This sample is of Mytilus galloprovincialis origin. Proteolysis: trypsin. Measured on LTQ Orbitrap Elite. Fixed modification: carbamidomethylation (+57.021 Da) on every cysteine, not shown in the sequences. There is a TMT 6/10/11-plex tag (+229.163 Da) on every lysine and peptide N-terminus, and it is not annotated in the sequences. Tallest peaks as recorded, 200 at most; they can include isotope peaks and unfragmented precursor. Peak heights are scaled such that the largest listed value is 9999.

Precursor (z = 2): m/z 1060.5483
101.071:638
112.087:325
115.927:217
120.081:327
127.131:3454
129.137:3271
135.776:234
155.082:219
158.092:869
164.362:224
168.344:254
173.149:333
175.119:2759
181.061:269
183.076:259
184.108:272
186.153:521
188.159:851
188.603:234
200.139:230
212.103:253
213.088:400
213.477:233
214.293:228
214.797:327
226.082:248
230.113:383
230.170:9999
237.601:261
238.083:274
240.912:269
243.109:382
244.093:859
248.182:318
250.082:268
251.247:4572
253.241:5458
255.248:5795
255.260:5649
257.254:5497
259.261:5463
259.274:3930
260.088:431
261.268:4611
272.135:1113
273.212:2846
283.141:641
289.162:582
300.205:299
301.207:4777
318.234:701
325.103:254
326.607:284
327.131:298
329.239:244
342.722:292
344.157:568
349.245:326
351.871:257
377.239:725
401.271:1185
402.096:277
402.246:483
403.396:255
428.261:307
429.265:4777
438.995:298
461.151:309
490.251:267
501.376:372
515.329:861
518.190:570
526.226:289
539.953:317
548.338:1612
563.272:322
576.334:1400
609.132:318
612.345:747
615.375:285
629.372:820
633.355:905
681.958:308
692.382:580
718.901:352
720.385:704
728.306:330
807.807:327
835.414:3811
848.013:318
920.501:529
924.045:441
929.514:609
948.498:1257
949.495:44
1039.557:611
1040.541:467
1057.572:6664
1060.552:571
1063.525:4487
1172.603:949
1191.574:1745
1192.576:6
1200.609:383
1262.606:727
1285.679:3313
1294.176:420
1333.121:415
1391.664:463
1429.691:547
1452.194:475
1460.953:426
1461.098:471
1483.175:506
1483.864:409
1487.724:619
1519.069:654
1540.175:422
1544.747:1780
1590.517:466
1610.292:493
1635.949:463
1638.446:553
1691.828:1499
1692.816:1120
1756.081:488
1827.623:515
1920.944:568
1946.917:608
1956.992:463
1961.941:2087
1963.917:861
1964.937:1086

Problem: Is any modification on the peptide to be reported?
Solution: No, there is none to report.

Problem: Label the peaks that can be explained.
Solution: 175.12: y1, 289.16: y2, 402.25: y3, 515.33: y4, 629.37: y5, 929.51: y8, 1057.57: y9, 1172.60: y10, 1285.68: y11, 1691.83: y15, 301.21: b1, 429.27: b2, 576.33: b3, 633.36: b4, 720.39: b5, 835.41: b6, 948.50: b7, 1063.53: b8, 1191.57: b9, 158.09: y1-NH3, 272.14: y2-NH3, 612.35: y5-NH3, 1039.56: y9-H2O, 1040.54: y9-NH3, 273.21: a1, 401.27: a2, 548.34: a3, 920.50: a7, 1060.55: prec^2+, 212.10: TQ-H2O internal, 230.11: TQ internal, 243.11: QN internal, 244.09: DQ internal, 260.09: GSD internal, 344.16: TQN internal, 101.07: imm. Q, 112.09: imm. R-NH3, 120.08: imm. F, 230.17: tag ion, 127.13: tag reporter, 129.14: tag reporter, 949.50: b7 M+1, 1192.58: b9 M+1

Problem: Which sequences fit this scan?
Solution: AQFGSDLDQATQNLLNR (prob. 99%)

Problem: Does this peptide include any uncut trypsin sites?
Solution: Zero.

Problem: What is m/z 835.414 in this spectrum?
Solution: m/z 835.414 is due to b6, that is, the first 6 residues (AQFGSD), charge 1+.